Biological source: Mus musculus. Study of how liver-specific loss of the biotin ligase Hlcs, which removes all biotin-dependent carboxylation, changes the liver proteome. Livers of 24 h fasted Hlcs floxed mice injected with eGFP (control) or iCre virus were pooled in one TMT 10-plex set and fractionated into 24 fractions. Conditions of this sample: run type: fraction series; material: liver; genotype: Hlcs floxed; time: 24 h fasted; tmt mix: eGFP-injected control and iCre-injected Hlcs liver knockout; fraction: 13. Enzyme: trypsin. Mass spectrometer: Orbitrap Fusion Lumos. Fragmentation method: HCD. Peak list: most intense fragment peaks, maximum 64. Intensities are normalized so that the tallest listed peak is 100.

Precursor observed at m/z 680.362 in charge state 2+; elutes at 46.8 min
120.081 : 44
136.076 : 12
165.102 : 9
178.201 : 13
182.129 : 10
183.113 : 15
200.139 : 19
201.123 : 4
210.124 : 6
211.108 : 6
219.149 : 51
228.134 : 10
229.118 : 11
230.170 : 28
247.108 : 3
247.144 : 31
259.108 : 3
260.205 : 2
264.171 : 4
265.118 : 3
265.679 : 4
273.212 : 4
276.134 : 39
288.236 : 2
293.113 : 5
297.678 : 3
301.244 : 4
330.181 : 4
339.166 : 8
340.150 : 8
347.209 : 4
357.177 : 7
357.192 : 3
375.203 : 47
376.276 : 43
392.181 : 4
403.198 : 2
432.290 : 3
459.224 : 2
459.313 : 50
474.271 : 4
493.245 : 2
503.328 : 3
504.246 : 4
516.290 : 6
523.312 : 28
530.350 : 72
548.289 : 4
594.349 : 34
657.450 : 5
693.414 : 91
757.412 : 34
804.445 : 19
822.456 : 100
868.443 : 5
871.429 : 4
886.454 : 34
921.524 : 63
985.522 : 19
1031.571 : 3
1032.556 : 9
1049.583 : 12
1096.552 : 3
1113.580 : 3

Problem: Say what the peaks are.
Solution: 376.276 [y1], 523.312 [y2], 594.349 [y3], 757.412 [y4], 886.454 [y5], 985.522 [y6], 1113.580 [y7], 247.144 [b2], 375.203 [b3], 474.271 [b4], 459.313 [y2-CH4SO], 530.350 [y3-CH4SO], 693.414 [y4-CH4SO], 822.456 [y5-CH4SO], 868.443 [y5-H2O], 921.524 [y6-CH4SO], 1049.583 [y7-CH4SO], 1096.552 [y7-NH3], 548.289 [y7-H2O 2+], 357.192 [b3-H2O], 219.149 [a2], 347.209 [a3], 339.166 [internal QVE-H2O], 357.177 [internal QVE], 392.181 [internal VEY], 504.246 [internal FQVE], 120.081 [imm(F)], 136.076 [imm(Y)], 230.170 [whole tag]

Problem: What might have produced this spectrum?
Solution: VFQVEYAM(ox)K(tmt) (near certain, 99%)

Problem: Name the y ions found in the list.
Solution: y1, y2, y3, y4, y5, y6 and y7.